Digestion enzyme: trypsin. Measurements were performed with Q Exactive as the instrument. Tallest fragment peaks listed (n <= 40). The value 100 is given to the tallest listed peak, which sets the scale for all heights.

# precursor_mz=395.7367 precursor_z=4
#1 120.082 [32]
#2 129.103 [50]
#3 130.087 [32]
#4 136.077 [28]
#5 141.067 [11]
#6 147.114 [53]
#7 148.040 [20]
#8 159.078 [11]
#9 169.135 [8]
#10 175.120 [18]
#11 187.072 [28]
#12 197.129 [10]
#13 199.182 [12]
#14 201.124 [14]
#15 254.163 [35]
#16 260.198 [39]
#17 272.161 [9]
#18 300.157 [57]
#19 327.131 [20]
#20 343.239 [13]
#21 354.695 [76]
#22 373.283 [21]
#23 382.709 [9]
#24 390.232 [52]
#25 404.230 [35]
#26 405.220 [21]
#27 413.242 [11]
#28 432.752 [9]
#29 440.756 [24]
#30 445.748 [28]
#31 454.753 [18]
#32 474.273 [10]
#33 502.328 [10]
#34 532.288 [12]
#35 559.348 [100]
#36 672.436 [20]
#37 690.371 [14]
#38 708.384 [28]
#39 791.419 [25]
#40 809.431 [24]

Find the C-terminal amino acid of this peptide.
Lysine, symbol K.

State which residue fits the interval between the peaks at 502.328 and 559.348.
Between the peaks lies a gap of 57.020, matching glycine (G), for which the residue mass is 57.021.

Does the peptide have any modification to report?
No.

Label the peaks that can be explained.
m/z 147.114: y1 +K
m/z 260.198: y2 +L
m/z 373.283: y3 +L
m/z 502.328: y4 +E
m/z 559.348: y5 +G
m/z 672.436: y6 +I
m/z 254.163: b2 +RP
m/z 708.384: b7
m/z 354.695: b7^2
m/z 404.230: b8^2 +V
m/z 454.753: b9^2 +T
m/z 129.103: y1-H2O
m/z 130.087: y1-NH3
m/z 690.371: b7-H2O
m/z 445.748: b9-H2O^2
m/z 159.078: internal-GE-CO
m/z 187.072: internal-GE
m/z 201.124: internal-VT
m/z 272.161: internal-TIG
m/z 300.157: internal-IGE
m/z 327.131: internal-PGGD
m/z 413.242: internal-IGEL

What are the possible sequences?
RPKPGGDVTIGELLK (0.99)

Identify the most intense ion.
m/z 559.348 is y5: the last 5 residues (GELLK), charge 1+.